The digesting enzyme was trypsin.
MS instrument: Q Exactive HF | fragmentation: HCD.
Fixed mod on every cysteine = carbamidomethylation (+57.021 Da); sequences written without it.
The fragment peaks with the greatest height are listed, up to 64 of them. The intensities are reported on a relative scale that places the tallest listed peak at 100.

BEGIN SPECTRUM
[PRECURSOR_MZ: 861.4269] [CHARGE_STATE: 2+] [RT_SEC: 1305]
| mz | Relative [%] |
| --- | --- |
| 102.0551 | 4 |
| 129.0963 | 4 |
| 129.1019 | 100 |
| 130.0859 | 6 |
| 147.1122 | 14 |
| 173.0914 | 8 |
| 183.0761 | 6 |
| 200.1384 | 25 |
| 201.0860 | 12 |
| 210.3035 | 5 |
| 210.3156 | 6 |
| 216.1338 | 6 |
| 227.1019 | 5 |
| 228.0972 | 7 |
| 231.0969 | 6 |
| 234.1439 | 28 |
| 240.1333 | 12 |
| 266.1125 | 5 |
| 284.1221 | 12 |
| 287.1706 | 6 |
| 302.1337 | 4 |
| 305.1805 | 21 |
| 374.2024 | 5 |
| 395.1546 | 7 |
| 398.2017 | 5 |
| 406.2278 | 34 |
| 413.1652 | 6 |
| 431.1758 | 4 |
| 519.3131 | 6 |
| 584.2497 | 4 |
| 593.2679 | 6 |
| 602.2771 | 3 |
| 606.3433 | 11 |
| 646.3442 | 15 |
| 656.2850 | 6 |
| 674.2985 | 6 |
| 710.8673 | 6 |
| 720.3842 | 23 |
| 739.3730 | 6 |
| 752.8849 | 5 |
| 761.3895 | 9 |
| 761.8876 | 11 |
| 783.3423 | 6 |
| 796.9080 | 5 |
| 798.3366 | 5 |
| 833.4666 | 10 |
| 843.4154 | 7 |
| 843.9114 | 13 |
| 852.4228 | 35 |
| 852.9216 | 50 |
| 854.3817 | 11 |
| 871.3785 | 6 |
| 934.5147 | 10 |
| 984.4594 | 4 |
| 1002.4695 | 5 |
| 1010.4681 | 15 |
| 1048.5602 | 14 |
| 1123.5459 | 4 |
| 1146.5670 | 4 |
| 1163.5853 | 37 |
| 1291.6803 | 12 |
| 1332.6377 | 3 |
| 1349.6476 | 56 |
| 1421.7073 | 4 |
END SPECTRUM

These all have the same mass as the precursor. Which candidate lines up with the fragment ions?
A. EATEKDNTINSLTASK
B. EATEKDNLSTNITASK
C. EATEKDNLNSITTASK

EATEKDNTINSLTASK, candidate A.

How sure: almost certain
Explained peaks: a(1) 102.06 | y(1)-H2O 129.10 | y(1)-NH3 130.09 | y(1) 147.11 | a(2) 173.09 | b(2)-H2O 183.08 | b(2) 201.09 | y(2)-H2O 216.13 | internal TE 231.10 | y(2) 234.14 | b(3)-H2O 284.12 | y(3)-H2O 287.17 | b(3) 302.13 | y(3) 305.18 | y(4) 406.23 | b(4)-H2O 413.17 | b(4) 431.18 | y(5) 519.31 | b(11)-H2O 2+ 593.27 | b(11) 2+ 602.28 | y(6) 606.34 | y(12) 2+ 646.34 | b(6)-H2O 656.29 | b(6) 674.30 | y(13) 2+ 710.87 | y(7) 720.38 | y(14) 2+ 761.39 | y(14) 2+ isotope 761.89 | y(15) 2+ 796.91 | y(8) 833.47 | precursor-H2O 2+ 852.42 | precursor-NH3 2+ 852.92 | b(8)-H2O 871.38 | y(9) 934.51 | b(9)-H2O 984.46 | b(9) 1002.47 | y(10) 1048.56 | y(11)-NH3 1146.57 | y(11) 1163.59 | y(12) 1291.68